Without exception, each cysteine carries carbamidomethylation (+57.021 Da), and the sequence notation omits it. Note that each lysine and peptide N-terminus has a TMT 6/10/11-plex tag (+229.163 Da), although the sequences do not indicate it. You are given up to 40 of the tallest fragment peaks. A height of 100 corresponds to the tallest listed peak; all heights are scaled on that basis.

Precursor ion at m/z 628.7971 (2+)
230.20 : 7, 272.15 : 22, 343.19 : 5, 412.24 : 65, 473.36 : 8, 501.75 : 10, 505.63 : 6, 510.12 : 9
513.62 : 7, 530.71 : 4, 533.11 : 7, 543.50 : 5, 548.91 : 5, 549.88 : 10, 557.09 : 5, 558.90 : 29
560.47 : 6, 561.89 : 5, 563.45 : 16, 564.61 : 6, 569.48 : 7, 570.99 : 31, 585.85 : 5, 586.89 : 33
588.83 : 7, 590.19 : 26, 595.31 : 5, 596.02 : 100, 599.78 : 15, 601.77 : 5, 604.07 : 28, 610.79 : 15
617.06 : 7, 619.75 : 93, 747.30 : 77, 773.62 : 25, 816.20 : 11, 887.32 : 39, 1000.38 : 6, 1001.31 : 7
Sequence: ISAMDAS[+79.9663]PR
Confidence: 0.95
Mods: phosphorylation on S7; Molecular formula: C46[13C]4H87N13[15N]O19PS; Monoisotopic mass: 1255.5835 Da; Error: -3.0 ppm; Bond coverage: 3 of 8; Taxon: Homo sapiens; Neutral mass: 1255.580 Da
Ions assigned:
| m/z | ion |
|---|---|
| 272.15 | y2 |
| 510.12 | y4 |
| 343.19 | b1 |
| 747.30 | b5 |
| 816.20 | y8-H3PO4 |
| 887.32 | b7-H3PO4 |
| 473.36 | a3 |
| 412.24 | y4-H3PO4 or b2-H2O |
| 619.75 | prec-H2O++ |

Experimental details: The sample was sourced from Homo sapiens. Proteolysis: trypsin. Acquired on Orbitrap Fusion Lumos with CID. Expect fragment mass errors of up to 0.5 m/z.